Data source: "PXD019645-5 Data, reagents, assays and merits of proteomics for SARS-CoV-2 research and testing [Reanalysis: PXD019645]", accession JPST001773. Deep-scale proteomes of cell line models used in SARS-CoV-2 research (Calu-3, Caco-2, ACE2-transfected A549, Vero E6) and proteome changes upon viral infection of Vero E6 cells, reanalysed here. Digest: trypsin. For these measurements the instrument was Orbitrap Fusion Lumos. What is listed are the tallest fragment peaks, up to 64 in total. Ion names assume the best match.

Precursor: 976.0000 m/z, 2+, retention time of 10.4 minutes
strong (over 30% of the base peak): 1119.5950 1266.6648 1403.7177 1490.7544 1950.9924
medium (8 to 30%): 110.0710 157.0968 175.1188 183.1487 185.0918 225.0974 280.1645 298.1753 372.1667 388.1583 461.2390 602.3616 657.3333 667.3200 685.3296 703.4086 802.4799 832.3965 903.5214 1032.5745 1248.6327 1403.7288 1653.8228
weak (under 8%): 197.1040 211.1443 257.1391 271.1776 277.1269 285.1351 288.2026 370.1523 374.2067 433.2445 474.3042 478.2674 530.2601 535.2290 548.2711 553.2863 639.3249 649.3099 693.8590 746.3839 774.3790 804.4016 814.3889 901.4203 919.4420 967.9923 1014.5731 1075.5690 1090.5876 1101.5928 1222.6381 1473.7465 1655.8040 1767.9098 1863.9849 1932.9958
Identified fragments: 175.1188 y1, 288.2026 y2, 474.3042 y4, 602.3616 y6, 703.4086 y7, 802.4799 y8, 903.5214 y9, 1032.5745 y10, 1119.5950 y11, 1266.6648 y12, 1403.7288 y13, 1490.7544 y14, 1653.8228 y15, 185.0918 b2, 298.1753 b3, 461.2390 b4, 548.2711 b5, 685.3296 b6, 832.3965 b7, 271.1776 y2-17, 1101.5928 y11-18, 693.8590 y13-17^2, 1473.7465 y14-17, 280.1645 b3-18, 530.2601 b5-18, 667.3200 b6-18, 814.3889 b7-18, 901.4203 b8-18, 157.0968 a2, 433.2445 a4, 657.3333 a6, 804.4016 a7, 1950.9924 parent, 183.1487 internal-PI-28, 197.1040 internal-SH-28, 211.1443 internal-PI, 225.0974 internal-SH, 257.1391 internal-HF-28, 285.1351 internal-HF, 370.1523 internal-YSH-18, 372.1667 internal-SHF, 374.2067 internal-PIY, 388.1583 internal-YSH, 535.2290 internal-YSHF, 110.0710 imm H
Candidate peptides: {"SPIYSHFSETVTGASVIR": 0.99}
Elemental formula: C87H135N23O28 | Calculated mass: 1949.9847 Da | Precursor error: +0.4 ppm | Share of listed intensity explained: 87% | Measured neutral mass: 1949.985 Da | Residues whose order the peaks leave open: S1-P2, G13-A14, S15-V16